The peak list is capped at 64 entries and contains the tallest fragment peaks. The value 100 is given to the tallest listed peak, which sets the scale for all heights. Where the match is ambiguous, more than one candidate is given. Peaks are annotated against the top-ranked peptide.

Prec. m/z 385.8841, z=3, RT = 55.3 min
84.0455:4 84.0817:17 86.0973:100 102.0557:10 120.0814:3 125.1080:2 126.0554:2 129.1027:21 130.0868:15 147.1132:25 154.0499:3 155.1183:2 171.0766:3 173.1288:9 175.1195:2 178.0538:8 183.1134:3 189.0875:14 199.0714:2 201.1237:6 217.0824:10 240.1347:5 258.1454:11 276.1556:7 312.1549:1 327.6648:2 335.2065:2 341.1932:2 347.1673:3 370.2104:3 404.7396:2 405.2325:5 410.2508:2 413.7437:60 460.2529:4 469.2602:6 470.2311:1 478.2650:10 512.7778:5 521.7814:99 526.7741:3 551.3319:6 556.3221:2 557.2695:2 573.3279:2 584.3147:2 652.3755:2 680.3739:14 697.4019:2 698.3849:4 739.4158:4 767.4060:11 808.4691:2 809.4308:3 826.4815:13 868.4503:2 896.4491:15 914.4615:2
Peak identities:
| m/z | ion |
|---|---|
| 147.1132 | y1 |
| 276.1556 | y2 |
| 573.3279 | y5 |
| 826.4815 | y7 |
| 413.7437 | y7++ |
| 478.2650 | y8++ |
| 521.7814 | y9++ |
| 201.1237 | b2 |
| 767.4060 | b7 |
| 129.1027 | y1-H2O |
| 130.0868 | y1-NH3 |
| 258.1454 | y2-H2O |
| 808.4691 | y7-H2O |
| 404.7396 | y7-H2O++ |
| 405.2325 | y7-NH3++ |
| 512.7778 | y9-H2O++ |
| 183.1134 | b2-H2O |
| 312.1549 | b3-H2O |
| 173.1288 | a2 |
| 739.4158 | a7 |
| 189.0875 | SE-CO internal |
| 199.0714 | SE-H2O internal |
| 217.0824 | SE internal |
| 341.1932 | PRS internal |
| 551.3319 | PRSPL internal |
| 680.3739 | PRSPLE internal |
| 84.0455 | immonium E-H2O |
| 84.0817 | immonium K-NH3 |
| 86.0973 | immonium L/I |
| 102.0557 | immonium E |
Top candidate: LSEPRSPLEK (almost certain, 99%)
PTMs: none
Formula: C50H86N14O17
Monoisotopic mass: 1154.6295 Da
Share of listed intensity explained: 84%
Cleavages seen: 7 of 9

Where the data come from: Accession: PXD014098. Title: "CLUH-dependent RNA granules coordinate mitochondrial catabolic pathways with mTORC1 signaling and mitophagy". The sample comes from Mus musculus. Sample conditions: material: primary hepatocytes; genotype: liver-specific Cluh knockout. Proteins were digested with trypsin. Instrument: Q Exactive, HCD.